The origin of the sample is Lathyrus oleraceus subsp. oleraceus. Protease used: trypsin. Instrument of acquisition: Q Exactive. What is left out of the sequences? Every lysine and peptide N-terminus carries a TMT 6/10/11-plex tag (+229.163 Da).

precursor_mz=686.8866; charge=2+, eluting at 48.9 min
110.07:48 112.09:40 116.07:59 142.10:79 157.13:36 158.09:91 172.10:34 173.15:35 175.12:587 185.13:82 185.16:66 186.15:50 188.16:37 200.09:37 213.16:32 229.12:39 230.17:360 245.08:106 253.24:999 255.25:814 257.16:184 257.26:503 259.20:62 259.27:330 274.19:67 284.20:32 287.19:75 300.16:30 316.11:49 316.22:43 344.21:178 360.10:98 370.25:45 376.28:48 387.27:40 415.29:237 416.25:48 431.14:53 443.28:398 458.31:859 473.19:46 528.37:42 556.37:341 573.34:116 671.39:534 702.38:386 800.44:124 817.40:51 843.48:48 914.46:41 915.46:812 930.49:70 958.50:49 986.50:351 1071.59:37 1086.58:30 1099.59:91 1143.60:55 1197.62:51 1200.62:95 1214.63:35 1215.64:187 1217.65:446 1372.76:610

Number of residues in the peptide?
Number of residues: 11.

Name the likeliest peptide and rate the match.
GGVIDEDALVR
Estimated confidence: confident

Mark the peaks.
{"112.09": "imm(R-NH3)", "157.13": "internal AL-CO", "158.09": "y1-NH3", "175.12": "y1", "185.13": "internal AL", "185.16": "internal VI-CO", "213.16": "internal VI", "229.12": "internal ID", "230.17": "cleaved tag", "245.08": "internal DE", "257.16": "y2-NH3", "259.20": "a1", "274.19": "y2", "284.20": "internal ALV", "287.19": "b1", "300.16": "internal DAL", "316.11": "internal EDA", "316.22": "a2", "344.21": "b2", "360.10": "internal DED", "370.25": "y3-NH3", "387.27": "y3", "415.29": "a3", "431.14": "internal DEDA", "443.28": "b3", "458.31": "y4", "473.19": "internal IDED", "528.37": "a4", "556.37": "b4", "573.34": "y5", "671.39": "b5", "702.38": "y6", "800.44": "b6", "817.40": "y7", "915.46": "b7", "930.49": "y8", "958.50": "a8", "986.50": "b8", "1071.59": "a9", "1086.58": "y10", "1099.59": "b9", "1372.76": "precursor"}

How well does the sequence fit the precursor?
Error in ppm: +1.9 (calculated m/z 686.8853).